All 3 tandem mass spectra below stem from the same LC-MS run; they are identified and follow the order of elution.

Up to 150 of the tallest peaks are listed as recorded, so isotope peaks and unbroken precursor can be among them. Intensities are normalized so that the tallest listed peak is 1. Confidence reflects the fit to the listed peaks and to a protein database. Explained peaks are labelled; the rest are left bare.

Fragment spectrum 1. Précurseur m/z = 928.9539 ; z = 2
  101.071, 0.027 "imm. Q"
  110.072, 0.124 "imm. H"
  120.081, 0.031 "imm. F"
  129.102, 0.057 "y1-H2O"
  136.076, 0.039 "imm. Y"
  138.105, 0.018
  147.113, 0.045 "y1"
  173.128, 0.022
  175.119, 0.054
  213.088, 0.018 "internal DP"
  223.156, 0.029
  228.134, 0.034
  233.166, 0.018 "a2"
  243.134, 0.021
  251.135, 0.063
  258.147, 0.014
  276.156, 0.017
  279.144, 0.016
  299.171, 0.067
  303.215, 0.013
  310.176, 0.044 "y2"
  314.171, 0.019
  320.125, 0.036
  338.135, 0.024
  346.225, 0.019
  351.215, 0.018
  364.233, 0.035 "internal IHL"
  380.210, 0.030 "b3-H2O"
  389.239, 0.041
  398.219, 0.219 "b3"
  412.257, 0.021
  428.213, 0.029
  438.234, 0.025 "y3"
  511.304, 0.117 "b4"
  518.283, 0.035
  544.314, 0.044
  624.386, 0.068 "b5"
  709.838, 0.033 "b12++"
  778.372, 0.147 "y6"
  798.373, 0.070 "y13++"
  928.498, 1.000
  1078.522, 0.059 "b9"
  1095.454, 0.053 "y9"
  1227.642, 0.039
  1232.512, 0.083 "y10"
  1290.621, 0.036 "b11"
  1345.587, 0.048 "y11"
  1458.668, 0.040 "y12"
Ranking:
1. FIHLLHSDDPDQQYK selected as M+1 | firm

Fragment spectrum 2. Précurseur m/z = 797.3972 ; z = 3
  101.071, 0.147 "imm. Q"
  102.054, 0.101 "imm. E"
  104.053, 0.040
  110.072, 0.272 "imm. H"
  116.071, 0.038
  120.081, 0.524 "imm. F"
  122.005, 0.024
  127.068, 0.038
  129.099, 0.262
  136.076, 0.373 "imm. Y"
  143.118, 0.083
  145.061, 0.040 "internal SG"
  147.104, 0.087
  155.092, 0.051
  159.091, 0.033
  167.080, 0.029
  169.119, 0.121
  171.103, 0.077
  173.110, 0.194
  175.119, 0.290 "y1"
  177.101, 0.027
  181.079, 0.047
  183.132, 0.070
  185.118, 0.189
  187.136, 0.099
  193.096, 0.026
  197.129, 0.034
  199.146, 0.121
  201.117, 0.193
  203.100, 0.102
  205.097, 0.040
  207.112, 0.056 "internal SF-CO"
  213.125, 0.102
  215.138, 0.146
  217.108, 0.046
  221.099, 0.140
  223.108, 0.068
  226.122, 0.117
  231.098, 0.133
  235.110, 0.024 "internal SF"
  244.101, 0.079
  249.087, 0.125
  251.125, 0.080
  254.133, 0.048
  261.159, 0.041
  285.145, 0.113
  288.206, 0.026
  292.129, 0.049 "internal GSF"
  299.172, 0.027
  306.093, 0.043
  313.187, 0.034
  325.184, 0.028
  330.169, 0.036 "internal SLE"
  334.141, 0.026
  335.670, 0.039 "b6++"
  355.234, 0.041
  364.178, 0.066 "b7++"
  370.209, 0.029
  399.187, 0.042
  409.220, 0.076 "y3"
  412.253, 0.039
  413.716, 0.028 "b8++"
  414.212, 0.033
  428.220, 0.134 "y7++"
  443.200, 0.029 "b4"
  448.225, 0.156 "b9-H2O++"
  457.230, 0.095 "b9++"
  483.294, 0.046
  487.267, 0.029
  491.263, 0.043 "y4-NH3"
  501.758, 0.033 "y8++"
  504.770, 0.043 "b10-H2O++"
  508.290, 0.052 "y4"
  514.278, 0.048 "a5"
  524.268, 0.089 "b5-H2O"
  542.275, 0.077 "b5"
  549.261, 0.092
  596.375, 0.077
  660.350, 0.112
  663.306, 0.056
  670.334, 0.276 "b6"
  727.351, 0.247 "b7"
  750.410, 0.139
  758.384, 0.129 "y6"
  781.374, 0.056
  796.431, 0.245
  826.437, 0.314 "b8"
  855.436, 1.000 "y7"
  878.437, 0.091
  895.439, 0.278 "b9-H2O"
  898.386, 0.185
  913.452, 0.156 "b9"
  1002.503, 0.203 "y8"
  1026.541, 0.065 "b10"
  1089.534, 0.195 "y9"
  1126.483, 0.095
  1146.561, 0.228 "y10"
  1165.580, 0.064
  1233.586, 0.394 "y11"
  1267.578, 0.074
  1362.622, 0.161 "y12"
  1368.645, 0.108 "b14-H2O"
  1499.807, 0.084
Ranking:
1. HFASVQGVSLESGSFPSYVAYR selected as M+2 | firm

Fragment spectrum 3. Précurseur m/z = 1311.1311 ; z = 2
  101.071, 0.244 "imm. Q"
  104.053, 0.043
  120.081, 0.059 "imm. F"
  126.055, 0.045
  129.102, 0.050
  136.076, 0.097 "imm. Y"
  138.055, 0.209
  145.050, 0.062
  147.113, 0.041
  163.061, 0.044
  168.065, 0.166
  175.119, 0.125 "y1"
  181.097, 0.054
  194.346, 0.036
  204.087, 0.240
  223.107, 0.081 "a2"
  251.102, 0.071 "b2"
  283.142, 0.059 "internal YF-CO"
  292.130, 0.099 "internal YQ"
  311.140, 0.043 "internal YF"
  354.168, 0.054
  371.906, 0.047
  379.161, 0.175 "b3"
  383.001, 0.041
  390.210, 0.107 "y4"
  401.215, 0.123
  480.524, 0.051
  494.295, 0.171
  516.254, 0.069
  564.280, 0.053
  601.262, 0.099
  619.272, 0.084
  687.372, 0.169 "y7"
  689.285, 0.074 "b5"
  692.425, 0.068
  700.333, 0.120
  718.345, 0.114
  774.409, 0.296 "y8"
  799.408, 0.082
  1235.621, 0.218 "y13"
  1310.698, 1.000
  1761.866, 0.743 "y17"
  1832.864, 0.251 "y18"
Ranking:
1. SYQYFVAPDWQGGIYASPSIAGSR selected as M+1 | good

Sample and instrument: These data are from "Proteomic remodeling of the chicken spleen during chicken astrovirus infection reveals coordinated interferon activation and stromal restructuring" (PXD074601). The sample originates from Gallus gallus. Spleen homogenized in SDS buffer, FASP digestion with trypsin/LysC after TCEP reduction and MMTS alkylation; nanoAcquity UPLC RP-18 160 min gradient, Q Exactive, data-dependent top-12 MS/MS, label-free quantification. Experimental condition: strain: specific-pathogen-free White Leghorn; material: spleen; time: 4 days post-infection. Proteolytic enzyme: trypsin. The instrument used was Q Exactive.